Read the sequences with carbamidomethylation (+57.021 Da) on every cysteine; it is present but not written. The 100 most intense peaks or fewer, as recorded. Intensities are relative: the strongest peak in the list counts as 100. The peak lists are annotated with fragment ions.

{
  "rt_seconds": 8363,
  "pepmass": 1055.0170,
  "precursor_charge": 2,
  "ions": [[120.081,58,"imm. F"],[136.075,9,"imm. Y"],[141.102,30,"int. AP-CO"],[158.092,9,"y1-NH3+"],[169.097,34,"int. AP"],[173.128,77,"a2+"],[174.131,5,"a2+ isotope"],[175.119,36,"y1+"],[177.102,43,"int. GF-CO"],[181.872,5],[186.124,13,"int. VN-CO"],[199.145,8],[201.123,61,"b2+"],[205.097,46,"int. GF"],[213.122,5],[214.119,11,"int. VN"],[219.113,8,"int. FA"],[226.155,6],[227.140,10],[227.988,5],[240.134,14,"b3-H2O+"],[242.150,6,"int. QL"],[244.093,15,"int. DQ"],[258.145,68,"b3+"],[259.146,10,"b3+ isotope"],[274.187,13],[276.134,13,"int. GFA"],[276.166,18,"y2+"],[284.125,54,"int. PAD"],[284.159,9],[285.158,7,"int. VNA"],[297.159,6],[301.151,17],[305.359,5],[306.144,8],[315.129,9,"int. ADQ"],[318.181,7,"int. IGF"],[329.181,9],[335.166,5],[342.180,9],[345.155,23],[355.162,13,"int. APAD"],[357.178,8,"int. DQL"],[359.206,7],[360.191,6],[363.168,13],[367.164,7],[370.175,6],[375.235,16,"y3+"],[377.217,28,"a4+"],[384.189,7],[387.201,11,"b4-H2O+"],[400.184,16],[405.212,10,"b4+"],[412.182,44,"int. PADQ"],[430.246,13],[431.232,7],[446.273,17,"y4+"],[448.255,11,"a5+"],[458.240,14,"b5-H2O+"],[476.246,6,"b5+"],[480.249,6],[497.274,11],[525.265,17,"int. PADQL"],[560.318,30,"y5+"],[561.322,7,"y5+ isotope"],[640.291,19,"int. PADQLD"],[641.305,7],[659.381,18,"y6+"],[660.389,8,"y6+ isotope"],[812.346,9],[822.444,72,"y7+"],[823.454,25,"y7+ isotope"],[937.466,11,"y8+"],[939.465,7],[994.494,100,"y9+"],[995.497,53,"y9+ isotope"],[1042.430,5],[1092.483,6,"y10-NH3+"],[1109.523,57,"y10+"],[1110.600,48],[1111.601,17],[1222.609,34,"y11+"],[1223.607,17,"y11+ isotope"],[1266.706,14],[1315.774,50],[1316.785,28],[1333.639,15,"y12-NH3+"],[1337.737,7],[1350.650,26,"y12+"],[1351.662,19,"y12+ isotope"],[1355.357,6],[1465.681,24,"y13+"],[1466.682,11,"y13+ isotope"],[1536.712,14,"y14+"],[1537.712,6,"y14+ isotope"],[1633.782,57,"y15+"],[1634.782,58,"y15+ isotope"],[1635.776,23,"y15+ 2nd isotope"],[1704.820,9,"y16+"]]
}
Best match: SIGFAPADQLDGDYVNAVTR (very high, 99%)
PTMs: none
Chemical formula: C92H141N25O32
Calculated mass: 2108.0174 Da
Precursor error: +0.9 ppm
Explained intensity: 78%
Cleavages seen: 18 of 19
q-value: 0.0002
Protein's organism: Proteus mirabilis
Neutral mass: 2108.019 Da
Termini: one end was not made by the enzyme
Residues the ladder does not order: S1-I2

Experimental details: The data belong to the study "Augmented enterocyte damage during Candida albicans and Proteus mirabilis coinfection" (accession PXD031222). Organisms in this study: Candida albicans and Proteus mirabilis HI4320. Sample conditions: strain: HI4320; medium: KBM cell culture medium; treatment: none (unconditioned medium); time: 5 h. Protease: trypsin. Recorded on Q Exactive HF.